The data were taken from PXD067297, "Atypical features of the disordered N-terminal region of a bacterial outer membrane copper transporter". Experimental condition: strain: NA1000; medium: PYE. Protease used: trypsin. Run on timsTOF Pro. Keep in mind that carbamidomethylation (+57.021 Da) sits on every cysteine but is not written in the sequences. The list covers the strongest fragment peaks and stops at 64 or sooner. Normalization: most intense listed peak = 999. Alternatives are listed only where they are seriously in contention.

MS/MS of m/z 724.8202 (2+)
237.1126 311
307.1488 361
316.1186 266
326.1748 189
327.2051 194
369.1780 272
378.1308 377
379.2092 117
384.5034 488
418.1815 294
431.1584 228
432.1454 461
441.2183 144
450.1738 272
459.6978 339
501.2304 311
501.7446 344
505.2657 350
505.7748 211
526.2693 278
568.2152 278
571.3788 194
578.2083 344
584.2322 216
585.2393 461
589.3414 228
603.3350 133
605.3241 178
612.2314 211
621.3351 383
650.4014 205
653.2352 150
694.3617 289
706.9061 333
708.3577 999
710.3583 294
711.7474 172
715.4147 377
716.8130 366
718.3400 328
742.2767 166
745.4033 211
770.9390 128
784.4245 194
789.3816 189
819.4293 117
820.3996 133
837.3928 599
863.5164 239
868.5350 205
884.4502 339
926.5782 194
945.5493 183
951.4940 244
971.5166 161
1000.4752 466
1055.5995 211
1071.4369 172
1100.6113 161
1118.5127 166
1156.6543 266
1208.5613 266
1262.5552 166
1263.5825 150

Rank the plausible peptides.
1) ADFDYESELFGR	almost certain

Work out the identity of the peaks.
379.2092 is y3, 431.1584 is b4-H2O, 584.2322 is a5, 612.2314 is b5, 621.3351 is y5, 1000.4752 is y8, 1262.5552 is y10

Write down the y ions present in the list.
y3, y5, y8 and y10.

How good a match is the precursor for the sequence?
theoretical_mz=724.8201; error=+0.2 ppm.